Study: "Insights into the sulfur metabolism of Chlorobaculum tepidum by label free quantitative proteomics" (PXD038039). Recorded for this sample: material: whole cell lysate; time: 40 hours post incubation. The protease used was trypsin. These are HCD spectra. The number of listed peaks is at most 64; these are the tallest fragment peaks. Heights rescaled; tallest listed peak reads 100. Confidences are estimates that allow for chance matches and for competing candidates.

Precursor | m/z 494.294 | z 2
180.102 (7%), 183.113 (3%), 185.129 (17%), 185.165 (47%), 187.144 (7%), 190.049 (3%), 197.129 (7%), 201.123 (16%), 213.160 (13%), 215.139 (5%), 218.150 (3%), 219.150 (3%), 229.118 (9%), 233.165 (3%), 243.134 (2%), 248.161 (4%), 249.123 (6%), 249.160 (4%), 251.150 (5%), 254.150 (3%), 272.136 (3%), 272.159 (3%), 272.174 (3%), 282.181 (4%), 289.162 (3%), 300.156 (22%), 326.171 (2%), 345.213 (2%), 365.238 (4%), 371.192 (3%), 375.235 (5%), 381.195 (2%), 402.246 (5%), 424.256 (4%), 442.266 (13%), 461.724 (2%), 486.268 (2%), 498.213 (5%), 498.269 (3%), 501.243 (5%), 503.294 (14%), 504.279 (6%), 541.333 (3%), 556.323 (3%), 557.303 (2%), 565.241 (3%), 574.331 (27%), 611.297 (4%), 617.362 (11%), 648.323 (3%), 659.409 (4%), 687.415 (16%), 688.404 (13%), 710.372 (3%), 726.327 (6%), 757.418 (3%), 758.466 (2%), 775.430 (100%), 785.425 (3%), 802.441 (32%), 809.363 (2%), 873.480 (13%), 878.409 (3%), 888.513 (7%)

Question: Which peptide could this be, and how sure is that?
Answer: VISALETVR (confidence 99%)

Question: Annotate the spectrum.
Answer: a2 = 185.165, b2 = 213.160, int(ISA-H2O) = 254.150, int(ISA) = 272.159, b3-H2O = 282.181, y3 = 375.235, y4-H2O = 486.268, y4 = 504.279, y5 = 617.362, y6 = 688.404, y7-H2O = 757.418, y7 = 775.430, y8 = 888.513